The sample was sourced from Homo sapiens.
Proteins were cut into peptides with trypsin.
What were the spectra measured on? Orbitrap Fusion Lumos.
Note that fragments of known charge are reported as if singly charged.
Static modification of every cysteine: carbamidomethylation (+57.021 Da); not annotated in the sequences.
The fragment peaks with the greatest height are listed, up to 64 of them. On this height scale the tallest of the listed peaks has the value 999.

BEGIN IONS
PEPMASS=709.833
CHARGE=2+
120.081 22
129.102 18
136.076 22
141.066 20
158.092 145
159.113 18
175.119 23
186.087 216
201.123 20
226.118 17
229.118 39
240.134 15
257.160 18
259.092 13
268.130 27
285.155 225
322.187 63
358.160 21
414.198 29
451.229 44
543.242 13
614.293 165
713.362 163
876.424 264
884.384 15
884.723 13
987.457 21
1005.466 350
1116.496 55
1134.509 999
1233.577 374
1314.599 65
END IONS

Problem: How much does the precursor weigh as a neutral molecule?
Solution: 1417.651 Da. Working: subtract the proton mass 1.00728 from the m/z, then multiply by 2.

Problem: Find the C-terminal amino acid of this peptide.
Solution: Arginine, symbol R.

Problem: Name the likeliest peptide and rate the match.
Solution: NAVEEYVYEFR, probability 0.99

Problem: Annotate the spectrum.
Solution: 120.081 imm. F; 136.076 imm. Y; 158.092 a2; 175.119 y1; 186.087 b2; 201.123 internal-VE-CO; 229.118 internal-VE; 257.160 a3; 259.092 internal-EE; 268.130 b3-NH3; 285.155 b3; 322.187 y2; 358.160 internal-VEE; 414.198 b4; 451.229 y3; 543.242 b5; 614.293 y4; 713.362 y5; 876.424 y6; 987.457 y7-H2O; 1005.466 y7; 1116.496 y8-H2O; 1134.509 y8; 1233.577 y9

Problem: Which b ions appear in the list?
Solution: b2, b3, b4 and b5.

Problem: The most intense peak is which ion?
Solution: The signal at m/z 1134.509 is annotated y8: the last 8 residues (EEYVYEFR), charge 1+.